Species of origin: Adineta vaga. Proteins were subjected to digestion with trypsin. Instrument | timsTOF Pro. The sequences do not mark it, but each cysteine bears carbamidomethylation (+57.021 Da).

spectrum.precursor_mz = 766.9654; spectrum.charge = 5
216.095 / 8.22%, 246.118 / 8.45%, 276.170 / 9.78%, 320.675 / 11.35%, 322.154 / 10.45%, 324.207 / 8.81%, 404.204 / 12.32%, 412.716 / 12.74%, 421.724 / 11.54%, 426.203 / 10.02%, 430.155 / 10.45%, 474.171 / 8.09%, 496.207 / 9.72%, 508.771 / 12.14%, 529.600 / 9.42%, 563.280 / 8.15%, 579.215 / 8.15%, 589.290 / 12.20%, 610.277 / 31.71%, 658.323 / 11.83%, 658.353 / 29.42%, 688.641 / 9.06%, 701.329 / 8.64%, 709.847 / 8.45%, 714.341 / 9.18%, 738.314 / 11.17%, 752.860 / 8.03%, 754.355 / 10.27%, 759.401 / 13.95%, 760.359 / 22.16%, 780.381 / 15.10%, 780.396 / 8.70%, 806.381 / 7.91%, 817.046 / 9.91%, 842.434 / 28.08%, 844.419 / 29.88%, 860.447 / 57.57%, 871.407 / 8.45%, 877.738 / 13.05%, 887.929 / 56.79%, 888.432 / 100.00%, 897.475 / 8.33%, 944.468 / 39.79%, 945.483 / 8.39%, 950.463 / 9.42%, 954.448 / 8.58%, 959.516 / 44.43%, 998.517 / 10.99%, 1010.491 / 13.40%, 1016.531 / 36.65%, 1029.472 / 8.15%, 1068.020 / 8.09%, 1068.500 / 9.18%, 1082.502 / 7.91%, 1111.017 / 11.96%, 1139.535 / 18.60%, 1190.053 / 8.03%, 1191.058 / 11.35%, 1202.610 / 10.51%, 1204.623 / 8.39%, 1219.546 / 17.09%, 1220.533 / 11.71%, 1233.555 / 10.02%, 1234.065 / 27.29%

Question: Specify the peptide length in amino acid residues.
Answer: A total of 34 residues.

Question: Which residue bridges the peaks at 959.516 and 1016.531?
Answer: The interval measures 57.015 and matches glycine (G), residue mass 57.021.

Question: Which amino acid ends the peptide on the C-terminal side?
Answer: Arginine (R)

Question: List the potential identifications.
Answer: {"KVNSTQTTVGWYSTGADM[Oxidation]ISGANLIHEFYTHETR": 0.99}

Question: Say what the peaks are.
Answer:
276.170,y(2)
320.675,b(6)-H2O++
324.207,b(3)-H2O
421.724,b(8)-H2O++
508.771,b(10)++
563.280,y(14)+++
610.277,y(9)++
658.353,b(6)
759.401,b(7)
780.381,y(12)++
806.381,y(6)
842.434,b(8)-H2O
844.419,y(14)++
860.447,b(8)
887.929,y(15)++
888.432,y(15)++ isotope
944.468,y(16)++
959.516,b(9)
998.517,b(10)-H2O
1016.531,b(10)
1082.502,y(8)
1111.017,y(19)++
1139.535,y(20)++
1190.053,y(21)++
1202.610,b(11)
1219.546,y(9)
1233.555,y(22)++
1234.065,y(22)++ isotope